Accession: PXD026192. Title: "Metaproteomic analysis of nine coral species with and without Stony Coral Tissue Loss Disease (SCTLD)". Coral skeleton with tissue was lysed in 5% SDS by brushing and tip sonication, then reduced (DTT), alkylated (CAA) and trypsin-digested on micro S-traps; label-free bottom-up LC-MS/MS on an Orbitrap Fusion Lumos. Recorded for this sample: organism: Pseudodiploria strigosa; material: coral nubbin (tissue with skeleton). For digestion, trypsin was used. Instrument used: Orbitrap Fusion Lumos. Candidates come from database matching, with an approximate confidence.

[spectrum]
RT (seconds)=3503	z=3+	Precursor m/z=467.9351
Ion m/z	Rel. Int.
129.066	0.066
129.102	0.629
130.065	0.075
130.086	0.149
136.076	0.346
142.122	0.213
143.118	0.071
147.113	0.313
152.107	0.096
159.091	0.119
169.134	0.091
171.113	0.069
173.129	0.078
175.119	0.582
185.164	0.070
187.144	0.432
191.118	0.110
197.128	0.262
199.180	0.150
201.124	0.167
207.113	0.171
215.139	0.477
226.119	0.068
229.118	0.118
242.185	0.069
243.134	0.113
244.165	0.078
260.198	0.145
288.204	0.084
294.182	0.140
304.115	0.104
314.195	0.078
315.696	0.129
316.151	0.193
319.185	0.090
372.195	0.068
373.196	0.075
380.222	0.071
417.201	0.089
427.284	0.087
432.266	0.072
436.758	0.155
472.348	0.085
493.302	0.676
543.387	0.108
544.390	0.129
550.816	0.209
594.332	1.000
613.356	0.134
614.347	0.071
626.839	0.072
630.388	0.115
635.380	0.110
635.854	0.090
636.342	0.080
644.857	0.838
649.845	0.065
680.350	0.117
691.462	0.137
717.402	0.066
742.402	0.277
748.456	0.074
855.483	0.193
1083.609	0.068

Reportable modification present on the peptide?
No, none to report.

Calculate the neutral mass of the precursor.
The expression (m/z − 1.00728) × 3 evaluates to 1400.783 Da.

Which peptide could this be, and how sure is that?
LTSDLLEWIRR
Reliability: 99%
Other contenders: none found

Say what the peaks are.
175.12 → y1
630.39 → y4
315.70 → y4(2+)
380.22 → y5(2+)
436.76 → y6(2+)
493.30 → y7(2+)
550.82 → y8(2+)
594.33 → y9(2+)
644.86 → y10(2+)
215.14 → b2
417.20 → b4
614.35 → b10(2+)
314.20 → y2-NH3
427.28 → y3-NH3
613.36 → y4-NH3
742.40 → y5-NH3
855.48 → y6-NH3
1083.61 → y8-NH3
635.85 → y10-H2O(2+)
636.34 → y10-NH3(2+)
197.13 → b2-H2O
187.14 → a2
201.12 → internal DL-CO
229.12 → internal DL
243.13 → internal LE
304.12 → internal TSD
316.15 → internal SDL
159.09 → imm W

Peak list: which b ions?
b2, b4 and b10.

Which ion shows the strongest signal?
That peak, m/z 594.332, is y9(2+): the last 9 residues (SDLLEWIRR), charge 2+.

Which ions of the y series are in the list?
y1, y4, y5, y6, y7, y8, y9 and y10.

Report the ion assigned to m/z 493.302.
At m/z 493.302 the ion is y7(2+), which denotes the last 7 residues (LLEWIRR), charge 2+.